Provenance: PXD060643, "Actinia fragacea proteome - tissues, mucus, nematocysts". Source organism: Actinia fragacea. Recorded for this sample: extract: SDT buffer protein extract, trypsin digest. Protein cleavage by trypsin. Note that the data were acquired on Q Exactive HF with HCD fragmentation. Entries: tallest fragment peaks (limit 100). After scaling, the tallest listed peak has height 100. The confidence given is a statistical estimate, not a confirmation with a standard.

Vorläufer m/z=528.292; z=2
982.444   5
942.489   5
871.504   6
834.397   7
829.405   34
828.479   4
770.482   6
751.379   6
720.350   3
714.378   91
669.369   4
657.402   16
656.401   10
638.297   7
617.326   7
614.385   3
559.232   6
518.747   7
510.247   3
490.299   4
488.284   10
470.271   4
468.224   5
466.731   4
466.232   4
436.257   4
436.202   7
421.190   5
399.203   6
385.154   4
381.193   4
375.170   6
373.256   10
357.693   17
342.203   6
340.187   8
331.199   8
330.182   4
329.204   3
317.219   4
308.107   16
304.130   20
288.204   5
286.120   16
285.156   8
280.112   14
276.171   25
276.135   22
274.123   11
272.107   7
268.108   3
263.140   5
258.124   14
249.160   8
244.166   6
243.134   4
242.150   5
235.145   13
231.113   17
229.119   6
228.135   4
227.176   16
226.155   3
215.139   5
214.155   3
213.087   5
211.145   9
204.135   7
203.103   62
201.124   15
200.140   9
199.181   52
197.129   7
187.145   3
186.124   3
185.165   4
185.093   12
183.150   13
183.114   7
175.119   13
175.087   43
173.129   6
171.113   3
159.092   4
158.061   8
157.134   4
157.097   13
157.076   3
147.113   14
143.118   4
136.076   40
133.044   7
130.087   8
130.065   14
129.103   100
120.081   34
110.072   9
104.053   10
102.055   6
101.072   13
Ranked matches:
* LLDPEDVVR | 0.99
Modifications: none
Share of listed intensity explained: 23%
Backbone bonds with an ion: 7 of 8
Source protein: Dystrophin-like (LOC116295253, A0A6P8HTY3)
Residues: 221-229
Observed mass: 1054.569 Da
Annotated peaks: 102.055 -> E immonium, 175.119 -> y1, 199.181 -> a2, 227.176 -> b2, 342.203 -> b3, 357.693 -> y6^2, 373.256 -> y3, 470.271 -> y4-H2O, 488.284 -> y4, 617.326 -> y5, 714.378 -> y6, 829.405 -> y7, 942.489 -> y8